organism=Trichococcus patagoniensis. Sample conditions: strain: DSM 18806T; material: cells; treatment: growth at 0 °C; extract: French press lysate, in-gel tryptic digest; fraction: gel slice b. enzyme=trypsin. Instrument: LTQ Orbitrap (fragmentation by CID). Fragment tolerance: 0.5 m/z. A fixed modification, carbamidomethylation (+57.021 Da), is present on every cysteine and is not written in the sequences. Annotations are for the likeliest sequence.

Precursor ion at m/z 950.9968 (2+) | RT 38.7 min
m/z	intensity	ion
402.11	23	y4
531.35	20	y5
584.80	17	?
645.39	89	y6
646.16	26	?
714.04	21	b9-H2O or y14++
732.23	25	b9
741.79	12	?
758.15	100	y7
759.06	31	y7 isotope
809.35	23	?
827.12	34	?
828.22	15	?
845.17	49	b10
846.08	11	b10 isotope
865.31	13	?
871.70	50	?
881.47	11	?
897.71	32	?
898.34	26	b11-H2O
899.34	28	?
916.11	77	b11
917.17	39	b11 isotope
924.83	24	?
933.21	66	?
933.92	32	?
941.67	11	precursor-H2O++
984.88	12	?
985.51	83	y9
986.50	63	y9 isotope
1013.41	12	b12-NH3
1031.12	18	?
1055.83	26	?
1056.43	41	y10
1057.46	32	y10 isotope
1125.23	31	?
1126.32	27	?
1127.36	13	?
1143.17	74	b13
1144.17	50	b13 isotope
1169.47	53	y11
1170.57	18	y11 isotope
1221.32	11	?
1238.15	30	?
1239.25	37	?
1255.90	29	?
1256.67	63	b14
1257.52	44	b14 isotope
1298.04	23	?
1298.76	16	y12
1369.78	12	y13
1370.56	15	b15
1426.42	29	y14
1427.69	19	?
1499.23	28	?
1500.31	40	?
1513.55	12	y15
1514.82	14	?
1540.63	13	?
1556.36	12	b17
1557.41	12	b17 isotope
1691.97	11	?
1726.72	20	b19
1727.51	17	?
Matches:
  ATSGASGAELANIINEGGLR: confident
Modified residues: none | Formula: C78H133N25O30 | Calculated mass: 1899.9650 Da | Error: +7.4 ppm | Matched intensity: 60% | Bond coverage: 13 of 19 | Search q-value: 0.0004 | Protein: ATP-dependent zinc metalloprotease FtsH (ftsH, A0A2T5IJV2) | Residues: 386-405 | Taxon: Trichococcus patagoniensis | Measured neutral mass: 1899.979 Da